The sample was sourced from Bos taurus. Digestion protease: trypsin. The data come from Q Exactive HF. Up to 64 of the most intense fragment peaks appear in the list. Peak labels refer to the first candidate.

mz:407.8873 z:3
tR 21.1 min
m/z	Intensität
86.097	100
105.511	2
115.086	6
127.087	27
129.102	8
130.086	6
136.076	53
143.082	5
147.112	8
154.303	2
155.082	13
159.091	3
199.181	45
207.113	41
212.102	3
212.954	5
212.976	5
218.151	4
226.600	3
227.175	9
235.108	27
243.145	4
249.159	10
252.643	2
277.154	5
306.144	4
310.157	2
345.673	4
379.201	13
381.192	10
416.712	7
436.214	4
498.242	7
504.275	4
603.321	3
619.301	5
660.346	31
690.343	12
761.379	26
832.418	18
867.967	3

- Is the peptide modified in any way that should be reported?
  Nope.

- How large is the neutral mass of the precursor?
  The calculation (m/z − 1.00728) × 3 returns 1220.640 Da.

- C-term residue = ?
  K = lysine.

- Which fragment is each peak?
  86.097 L/I immonium | 115.086 internal AA-28 | 129.102 y1-18 | 130.086 y1-17 | 136.076 Y immonium | 143.082 internal AA | 147.112 y1 | 199.181 a2 | 207.113 internal YA-28 | 227.175 b2 | 235.108 internal YA | 243.145 internal NK | 249.159 internal IY-28 | 252.643 y4^2+ | 277.154 internal IY | 306.144 internal YAA | 310.157 y5^2+ | 345.673 y6^2+ | 381.192 y7^2+ | 416.712 y8^2+ | 498.242 y9^2+ | 504.275 y4 | 619.301 y5 | 690.343 y6 | 761.379 y7 | 832.418 b8

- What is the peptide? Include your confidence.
  IIYAAADNKDK
Estimated probability: 99%

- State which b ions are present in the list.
  b2 and b8.

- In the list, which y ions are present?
  y1, y4, y5, y6, y7, y8 and y9.

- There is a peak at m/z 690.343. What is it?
  The peak at m/z 690.343 is y6: the last 6 residues (ADNKDK), charge 1+.